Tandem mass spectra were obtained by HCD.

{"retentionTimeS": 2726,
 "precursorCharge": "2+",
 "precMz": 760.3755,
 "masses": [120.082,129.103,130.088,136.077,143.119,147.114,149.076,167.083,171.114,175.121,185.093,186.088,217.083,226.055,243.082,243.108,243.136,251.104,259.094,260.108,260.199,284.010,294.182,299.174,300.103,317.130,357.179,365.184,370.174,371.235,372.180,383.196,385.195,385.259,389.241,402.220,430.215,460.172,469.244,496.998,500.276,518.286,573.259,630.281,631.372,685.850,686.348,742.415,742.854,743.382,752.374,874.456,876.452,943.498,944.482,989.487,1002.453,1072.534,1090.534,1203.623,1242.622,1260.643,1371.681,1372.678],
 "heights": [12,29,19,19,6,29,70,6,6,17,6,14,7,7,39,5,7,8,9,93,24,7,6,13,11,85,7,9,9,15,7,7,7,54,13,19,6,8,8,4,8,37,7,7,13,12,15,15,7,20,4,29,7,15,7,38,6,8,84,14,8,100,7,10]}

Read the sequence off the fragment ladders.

The uncharged mass of the precursor at m/z 760.3755 (2+) is 1518.736 Da.

y ions, from the C-terminus, starting at water plus a proton (19.018):
y1 147.114: +128.096 = K
y2 260.199: +113.085 = L/I
y3 389.241: +129.042 = E
y4 518.286: +129.045 = E
y5 631.372: +113.086 = L/I
y7 874.456: +243.084 = a gap, perhaps D + Q, or E + N, or G + W
y8 989.487: +115.031 = D
y9 1090.534: +101.047 = T
y10 1203.623: +113.089 = L/I
y11 1260.643: +57.020 = G
From the last y ion up to MH+: 259.10 = a gap, perhaps C(+57.02) + V, or M + Q

b fragments, read from the N-terminus, starting with one proton (1.007):
b2 260.108: +259.101 = a gap, perhaps C(+57.02) + V, or M + Q
b3 317.130: +57.022 = G
b4 430.215: +113.085 = L/I

Reading, N- to C-terminus: (259.101 Da)GLTD(243.084 Da)LEELK (unresolved stretches are given as masses). Read L as L or I.

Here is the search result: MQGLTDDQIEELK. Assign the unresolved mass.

MQ weighs 259.099, for the gap of 259.101.
DQ weighs 243.086, for the gap of 243.084.
Its calculated mass is 1518.724 Da, and the precursor gives 1518.736.

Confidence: 99%
What each peak is: y11 1260.64 | b2 260.11 | b3 317.13 | y9 1090.53 | b2-NH3 243.08 | y8 989.49 | y4 518.29 | y1-H2O 129.10 | y7 874.46 | y1 147.11 | y2 260.20 | a4 402.22 | y1-NH3 130.09 | y12-H2O++ iso1 686.35 | y3-H2O 371.24 | QG internal 186.09 | y10 1203.62 | y3 389.24 | y5 631.37 | QGL internal 299.17 | y12-H2O++ 685.85 | b3-NH3 300.10 | y12-NH3 iso1 1372.68 | EE internal 259.09 | TDDQ internal 460.17 | y4-H2O 500.28 | y11-H2O 1242.62 | IE internal 243.14 | y12-NH3 1371.68 | TD internal 217.08 | DQI internal 357.18 | IEE internal 372.18 | GL-CO internal 143.12 | b4 430.22 | GL internal 171.11